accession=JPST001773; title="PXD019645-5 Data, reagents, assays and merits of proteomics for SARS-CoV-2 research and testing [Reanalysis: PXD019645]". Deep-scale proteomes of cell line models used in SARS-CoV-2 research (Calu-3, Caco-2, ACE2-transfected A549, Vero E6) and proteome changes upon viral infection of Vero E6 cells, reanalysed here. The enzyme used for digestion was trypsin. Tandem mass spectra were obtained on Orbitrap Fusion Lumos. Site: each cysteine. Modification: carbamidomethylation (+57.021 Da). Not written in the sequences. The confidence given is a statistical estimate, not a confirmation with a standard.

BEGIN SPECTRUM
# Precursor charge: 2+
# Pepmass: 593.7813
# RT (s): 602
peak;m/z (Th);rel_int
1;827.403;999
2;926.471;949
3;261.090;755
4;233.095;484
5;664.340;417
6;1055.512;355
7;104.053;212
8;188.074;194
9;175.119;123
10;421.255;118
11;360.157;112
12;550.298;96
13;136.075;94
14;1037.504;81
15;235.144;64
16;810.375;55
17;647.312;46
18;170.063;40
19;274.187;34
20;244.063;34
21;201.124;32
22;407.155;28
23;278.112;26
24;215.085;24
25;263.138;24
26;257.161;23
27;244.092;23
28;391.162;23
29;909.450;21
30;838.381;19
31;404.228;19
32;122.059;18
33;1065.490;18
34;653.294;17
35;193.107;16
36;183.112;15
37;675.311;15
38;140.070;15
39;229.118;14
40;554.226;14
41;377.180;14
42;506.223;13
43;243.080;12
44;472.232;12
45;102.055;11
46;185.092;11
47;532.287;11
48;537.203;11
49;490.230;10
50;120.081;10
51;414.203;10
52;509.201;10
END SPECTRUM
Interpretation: MEVYNEFVR - 0.99
Modifications: none
Molecular formula: C53H79N13O16S
Calculated mass: 1185.5488 Da
Error: -0.7 ppm
Bonds covered: 8 of 8
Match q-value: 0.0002
Residues whose order the peaks leave open: none
Peak identities: immonium E (102.055); immonium M (104.053); immonium F (120.081); immonium Y (136.075); y1 (175.119); internal-EV-CO (201.124); internal-EV (229.118); a2 (233.095); internal-VY-CO (235.144); b2-H2O (243.080); internal-NE (244.092); y2-NH3 (257.161); b2 (261.090); internal-VY (263.138); y2 (274.187); internal-YN (278.112); b3 (360.157); internal-VYN (377.180); internal-NEF (391.162); y3-NH3 (404.228); internal-YNE (407.155); y6++ (414.203); y3 (421.255); internal-NEFV (490.230); internal-EVYN (506.223); y4-H2O (532.287); y4 (550.298); internal-YNEF (554.226); y5-NH3 (647.312); y5 (664.340); y6-NH3 (810.375); y6 (827.403); y7-NH3 (909.450); y7 (926.471); y8-H2O (1037.504); y8 (1055.512)